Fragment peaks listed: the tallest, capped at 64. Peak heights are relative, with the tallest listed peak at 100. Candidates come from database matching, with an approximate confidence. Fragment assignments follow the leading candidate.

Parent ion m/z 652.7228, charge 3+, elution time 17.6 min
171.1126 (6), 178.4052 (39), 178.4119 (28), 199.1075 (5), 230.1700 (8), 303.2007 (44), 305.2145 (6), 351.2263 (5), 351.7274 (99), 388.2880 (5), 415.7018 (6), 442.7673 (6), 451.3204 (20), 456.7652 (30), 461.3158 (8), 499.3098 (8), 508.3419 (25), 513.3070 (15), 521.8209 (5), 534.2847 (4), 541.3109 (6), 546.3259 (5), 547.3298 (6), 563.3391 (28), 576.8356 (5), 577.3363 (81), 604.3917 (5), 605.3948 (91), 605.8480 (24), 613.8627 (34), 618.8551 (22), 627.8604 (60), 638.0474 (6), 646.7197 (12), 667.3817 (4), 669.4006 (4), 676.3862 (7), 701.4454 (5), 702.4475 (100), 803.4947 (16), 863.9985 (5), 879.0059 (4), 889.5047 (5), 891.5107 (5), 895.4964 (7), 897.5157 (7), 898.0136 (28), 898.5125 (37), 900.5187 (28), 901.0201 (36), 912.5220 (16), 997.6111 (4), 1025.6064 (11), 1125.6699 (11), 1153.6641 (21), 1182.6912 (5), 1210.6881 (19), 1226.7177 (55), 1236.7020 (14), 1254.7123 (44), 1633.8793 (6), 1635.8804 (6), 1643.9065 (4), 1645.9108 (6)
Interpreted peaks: 171.1126 [int(TP-CO)]; 199.1075 [int(TP)]; 303.2007 [y3²⁺]; 305.2145 [cleaved tag]; 351.7274 [y4²⁺]; 451.3204 [y1]; 456.7652 [b6²⁺]; 461.3158 [b1]; 508.3419 [y2]; 513.3070 [b7²⁺]; 577.3363 [b8²⁺]; 605.3948 [y3]; 618.8551 [b9-H2O²⁺]; 627.8604 [b9²⁺]; 646.7197 [parent-H2O³⁺]; 667.3817 [b10-H2O²⁺]; 669.4006 [b4-NH3]; 676.3862 [b10²⁺]; 702.4475 [y4]; 803.4947 [y5]; 895.4964 [b6-NH3]; 912.5220 [b6]; 997.6111 [a7]; 1025.6064 [b7]; 1125.6699 [a8]; 1153.6641 [b8]; 1226.7177 [a9]; 1236.7020 [b9-H2O]; 1254.7123 [b9]
Putative IDs:
1. [+304.2071]-RPAGPELQTPPGK[+304.2071] (prob. 99%)
Theoretical neutral mass: 1955.1449 Da | Error: +0.8 ppm | Matched intensity: 66% | Backbone bonds with an ion: 8 of 12 | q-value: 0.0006 | From protein: Inner nuclear membrane protein Man1 (LEMD3, Q9Y2U8) | Observed mass: 1955.147 Da | Order taken from the database: P2-E6

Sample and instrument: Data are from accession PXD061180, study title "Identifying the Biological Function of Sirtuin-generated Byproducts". Species sampled: Homo sapiens. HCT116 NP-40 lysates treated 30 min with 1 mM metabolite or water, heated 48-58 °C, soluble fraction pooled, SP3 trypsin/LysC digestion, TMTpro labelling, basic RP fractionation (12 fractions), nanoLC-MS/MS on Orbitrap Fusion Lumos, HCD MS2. Recorded for this sample: strain: HCT116; material: cell lysate; extract: soluble fraction after 48-58 °C heat gradient; multiplexed treatments: water control, O-acetyl-ADP-ribose, ADP-ribose, nicotinamide, NAD, AMP (1 mM each). The protease here was trypsin. Measured on Orbitrap Fusion Lumos (HCD).